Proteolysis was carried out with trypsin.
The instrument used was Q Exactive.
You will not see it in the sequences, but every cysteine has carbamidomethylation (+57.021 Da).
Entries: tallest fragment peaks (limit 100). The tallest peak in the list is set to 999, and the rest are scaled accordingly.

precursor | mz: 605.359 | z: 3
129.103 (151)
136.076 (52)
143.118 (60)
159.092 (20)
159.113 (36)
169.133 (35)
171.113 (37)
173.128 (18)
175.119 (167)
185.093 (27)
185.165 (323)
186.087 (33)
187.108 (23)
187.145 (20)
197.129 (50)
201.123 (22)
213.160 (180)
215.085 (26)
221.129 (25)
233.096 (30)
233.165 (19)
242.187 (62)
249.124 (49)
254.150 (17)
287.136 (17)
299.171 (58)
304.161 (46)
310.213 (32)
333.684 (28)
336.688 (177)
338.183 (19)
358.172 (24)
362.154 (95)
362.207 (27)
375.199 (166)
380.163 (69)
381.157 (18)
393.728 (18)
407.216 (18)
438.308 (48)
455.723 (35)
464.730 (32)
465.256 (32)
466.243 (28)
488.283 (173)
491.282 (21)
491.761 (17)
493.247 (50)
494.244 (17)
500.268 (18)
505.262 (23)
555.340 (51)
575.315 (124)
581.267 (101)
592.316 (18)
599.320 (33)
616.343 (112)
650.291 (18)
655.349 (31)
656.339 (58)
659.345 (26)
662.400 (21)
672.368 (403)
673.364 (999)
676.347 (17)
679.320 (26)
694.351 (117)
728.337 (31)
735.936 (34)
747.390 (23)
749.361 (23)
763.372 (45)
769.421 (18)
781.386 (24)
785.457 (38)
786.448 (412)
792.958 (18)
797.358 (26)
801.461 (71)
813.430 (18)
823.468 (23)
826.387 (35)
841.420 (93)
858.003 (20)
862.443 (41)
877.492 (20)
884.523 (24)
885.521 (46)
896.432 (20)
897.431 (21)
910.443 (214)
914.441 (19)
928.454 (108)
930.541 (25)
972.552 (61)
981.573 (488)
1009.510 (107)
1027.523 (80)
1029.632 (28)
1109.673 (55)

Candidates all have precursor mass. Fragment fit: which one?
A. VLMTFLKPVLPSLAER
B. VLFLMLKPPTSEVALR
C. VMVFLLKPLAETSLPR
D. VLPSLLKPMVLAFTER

The answer is A, VLMTFLKPVLPSLAER. Ion types: b and y; matched: 18 for A, 4 for B, 2 for C and 6 for D.

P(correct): 99%
Matched peaks:
175.119 y1
185.165 a2
213.160 b2
287.136 y2-NH3
304.161 y2
310.213 internal PVL
336.688 y6(2+)
358.172 y3-NH3
362.154 internal MTF-H2O
362.207 internal TFL
375.199 y3
380.163 internal MTF
438.308 internal LKPV
488.283 y4
493.247 internal LMTF
494.244 internal LMTF isotope
555.340 y10(2+)
575.315 y5
592.316 b5
655.349 y6-NH3
672.368 y6
735.936 y13(2+)
785.457 y7
801.461 y14(2+)
858.003 y15(2+)
884.523 y8
930.541 b8
981.573 y9
1109.673 y10